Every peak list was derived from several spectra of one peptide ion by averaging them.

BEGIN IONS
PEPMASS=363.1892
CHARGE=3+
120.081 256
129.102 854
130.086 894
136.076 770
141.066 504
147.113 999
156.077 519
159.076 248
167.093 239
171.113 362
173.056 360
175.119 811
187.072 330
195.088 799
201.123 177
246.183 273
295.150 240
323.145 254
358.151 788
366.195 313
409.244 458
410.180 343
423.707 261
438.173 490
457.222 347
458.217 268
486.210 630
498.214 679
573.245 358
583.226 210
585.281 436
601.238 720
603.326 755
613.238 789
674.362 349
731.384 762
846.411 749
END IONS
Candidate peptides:
  IGADGAGHYVK | 0.99
Modified residues: none
Calculated monoisotopic mass: 1086.5458 Da
Explained intensity: 49%
Protein: 6-phosphogluconate dehydrogenase, decarboxylating (gnd, P00350)
Organism: Escherichia coli
Annotation:
147.113: y1
246.183: y2
409.244: y3
603.326: y5
674.362: y6
731.384: y7
366.195: y7 2+
846.411: y8
423.707: y8 2+
171.113: b2
129.102: y1-H2O
130.086: y1-NH3
323.145: GAGH internal
358.151: GHY internal
457.222: GHYV internal
136.076: Imm-Y

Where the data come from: The sample derives from Escherichia coli. Method used for fragmentation: HCD.